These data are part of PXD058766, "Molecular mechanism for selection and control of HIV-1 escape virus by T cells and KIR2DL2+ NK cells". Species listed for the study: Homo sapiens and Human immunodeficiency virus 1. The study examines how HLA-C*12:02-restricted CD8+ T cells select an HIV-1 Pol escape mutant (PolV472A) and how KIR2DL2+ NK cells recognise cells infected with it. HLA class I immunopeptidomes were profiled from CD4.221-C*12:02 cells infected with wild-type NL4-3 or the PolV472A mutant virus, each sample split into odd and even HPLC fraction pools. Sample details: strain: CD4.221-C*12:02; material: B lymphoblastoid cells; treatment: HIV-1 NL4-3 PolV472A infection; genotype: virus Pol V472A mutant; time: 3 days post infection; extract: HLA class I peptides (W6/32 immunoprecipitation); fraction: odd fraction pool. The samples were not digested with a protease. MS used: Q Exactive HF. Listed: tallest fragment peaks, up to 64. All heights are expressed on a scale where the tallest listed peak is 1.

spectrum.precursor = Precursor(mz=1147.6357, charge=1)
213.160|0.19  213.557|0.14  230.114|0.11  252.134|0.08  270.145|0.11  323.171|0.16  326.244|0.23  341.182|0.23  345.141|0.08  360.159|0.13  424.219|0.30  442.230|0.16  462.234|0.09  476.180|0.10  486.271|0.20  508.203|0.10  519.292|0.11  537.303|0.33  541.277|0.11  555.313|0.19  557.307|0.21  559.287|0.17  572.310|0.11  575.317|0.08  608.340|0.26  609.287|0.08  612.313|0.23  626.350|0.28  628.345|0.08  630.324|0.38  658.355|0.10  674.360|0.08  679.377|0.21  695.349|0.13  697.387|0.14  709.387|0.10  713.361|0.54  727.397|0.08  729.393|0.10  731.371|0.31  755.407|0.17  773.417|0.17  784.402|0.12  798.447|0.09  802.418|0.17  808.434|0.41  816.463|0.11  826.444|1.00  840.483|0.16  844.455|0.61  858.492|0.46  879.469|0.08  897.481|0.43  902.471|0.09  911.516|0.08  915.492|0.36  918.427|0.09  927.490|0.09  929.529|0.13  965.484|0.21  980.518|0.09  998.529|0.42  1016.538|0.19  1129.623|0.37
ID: FAAPATATIATL
Match confidence: 99%
Molecular formula: C53H86N12O16
Monoisotopic mass: 1146.6285 Da
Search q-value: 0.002
Source protein: RNA-binding protein 47 (RBM47, A0AV96)
Residues: 544-555
Identified fragments: int. PAT-H2O at 252.134; int. PAT at 270.145; int. APAT at 341.182; int. PATAT at 442.230; b6-H2O at 541.277; int. PATATI at 555.313; b6 at 559.287; b7-H2O at 612.313; b7 at 630.324; b8-H2O at 713.361; b8 at 731.371; a9 at 816.463; b9-H2O at 826.444; y9-H2O at 840.483; b9 at 844.455; y9 at 858.492; b10-H2O at 897.481; y10-H2O at 911.516; b10 at 915.492; y10 at 929.529; b11-H2O at 998.529; b11 at 1016.538; p-H2O at 1129.623